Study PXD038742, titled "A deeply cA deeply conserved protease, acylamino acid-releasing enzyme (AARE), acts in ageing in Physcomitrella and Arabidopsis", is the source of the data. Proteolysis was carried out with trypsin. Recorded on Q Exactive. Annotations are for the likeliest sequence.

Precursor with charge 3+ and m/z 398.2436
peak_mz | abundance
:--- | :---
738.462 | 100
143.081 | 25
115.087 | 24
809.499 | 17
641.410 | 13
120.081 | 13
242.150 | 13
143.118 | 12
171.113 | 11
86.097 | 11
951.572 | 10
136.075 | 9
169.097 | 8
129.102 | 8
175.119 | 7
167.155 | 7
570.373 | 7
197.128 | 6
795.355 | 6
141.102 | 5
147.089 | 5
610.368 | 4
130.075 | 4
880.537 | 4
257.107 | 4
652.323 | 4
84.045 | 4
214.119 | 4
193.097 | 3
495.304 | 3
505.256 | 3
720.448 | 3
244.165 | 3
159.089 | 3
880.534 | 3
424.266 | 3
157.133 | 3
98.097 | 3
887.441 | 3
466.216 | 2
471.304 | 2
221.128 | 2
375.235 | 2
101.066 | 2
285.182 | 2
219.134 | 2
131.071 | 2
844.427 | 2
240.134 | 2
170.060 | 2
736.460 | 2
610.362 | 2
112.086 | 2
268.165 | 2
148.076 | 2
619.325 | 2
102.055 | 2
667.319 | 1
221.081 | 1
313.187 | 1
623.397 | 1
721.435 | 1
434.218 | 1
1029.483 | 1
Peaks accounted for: {"738.46": "y7", "143.08": "b2", "115.09": "a2", "809.50": "y8", "641.41": "y6", "242.15": "b3", "143.12": "internal AV-CO", "171.11": "internal AV", "951.57": "y10", "169.10": "internal AP", "129.10": "y1-H2O", "570.37": "y5", "141.10": "internal AP-CO", "880.54": "y9", "214.12": "internal AAA", "495.30": "internal PAVRA", "244.17": "y2", "424.27": "internal PAVR", "471.30": "y4", "240.13": "internal AAP", "112.09": "imm(R-NH3)", "268.17": "internal PAV", "313.19": "b4", "721.44": "y7-NH3"}
Proposed peptide: AAVAAAPAVRAPK, probability 0.99
Precursor error: +0.2 ppm
Matched intensity: 66%
Bond coverage: 9 of 12
Residues the ladder does not order: R10-A11, P12-K13